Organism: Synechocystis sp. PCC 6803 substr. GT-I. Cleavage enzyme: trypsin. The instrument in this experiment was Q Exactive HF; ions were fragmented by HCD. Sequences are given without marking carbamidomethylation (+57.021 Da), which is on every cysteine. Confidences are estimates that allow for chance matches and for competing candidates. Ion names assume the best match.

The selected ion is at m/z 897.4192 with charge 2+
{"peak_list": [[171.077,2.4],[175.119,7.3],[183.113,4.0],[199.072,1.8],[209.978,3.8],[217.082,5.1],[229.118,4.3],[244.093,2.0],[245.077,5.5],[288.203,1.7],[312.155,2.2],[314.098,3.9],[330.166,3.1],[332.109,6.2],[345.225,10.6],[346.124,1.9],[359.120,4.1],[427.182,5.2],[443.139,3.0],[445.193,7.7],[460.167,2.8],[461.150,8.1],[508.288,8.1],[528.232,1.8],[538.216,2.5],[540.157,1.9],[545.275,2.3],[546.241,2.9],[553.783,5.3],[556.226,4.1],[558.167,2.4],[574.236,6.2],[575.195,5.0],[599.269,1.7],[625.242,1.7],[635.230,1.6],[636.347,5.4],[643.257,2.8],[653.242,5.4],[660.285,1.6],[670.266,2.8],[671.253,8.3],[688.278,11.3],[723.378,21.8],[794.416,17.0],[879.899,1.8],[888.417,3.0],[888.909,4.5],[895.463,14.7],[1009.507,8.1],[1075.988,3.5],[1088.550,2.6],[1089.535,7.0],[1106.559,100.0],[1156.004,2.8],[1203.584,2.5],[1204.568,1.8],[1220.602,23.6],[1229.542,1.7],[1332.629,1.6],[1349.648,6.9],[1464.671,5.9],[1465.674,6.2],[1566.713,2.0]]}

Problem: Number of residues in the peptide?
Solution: Peptide length = 16 residues.

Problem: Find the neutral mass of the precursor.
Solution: In daltons, 1792.824, from (m/z − 1.00728) × 2.

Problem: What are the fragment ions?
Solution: 175.119 is y1 +R; 288.203 is y2 +I; 345.225 is y3 +G; 508.288 is y4 +Y; 636.347 is y5 +Q; 723.378 is y6 +S; 794.416 is y7 +A; 895.463 is y8 +T; 1009.507 is y9 +N; 1106.559 is y10 +P; 553.783 is y10++; 1220.602 is y11 +N; 1349.648 is y12 +E; 1464.671 is y13 +D; 229.118 is b2 +LN(deam); 330.166 is b3 +T; 445.193 is b4 +D; 574.236 is b5 +E; 688.278 is b6 +N; 1088.550 is y10-H2O; 1089.535 is y10-NH3; 545.275 is y10-NH3++; 1203.584 is y11-NH3; 1332.629 is y12-NH3; 312.155 is b3-H2O; 427.182 is b4-H2O; 556.226 is b5-H2O; 670.266 is b6-H2O; 671.253 is b6-NH3; 546.241 is a5; 660.285 is a6; 888.417 is prec-H2O++; 888.909 is prec-NH3++; 199.072 is internal N(deam)T-H2O; 217.082 is internal N(deam)T; 244.093 is internal EN; 245.077 is internal DE; 314.098 is internal N(deam)TD-H2O; 332.109 is internal N(deam)TD; 346.124 is internal TDE; 359.120 is internal DEN; 460.167 is internal TDEN; 461.150 is internal N(deam)TDE; 1465.674 is y13 M+1

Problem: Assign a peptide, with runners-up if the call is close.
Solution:
- LN(deam)TDENPNTASQYGIR, very high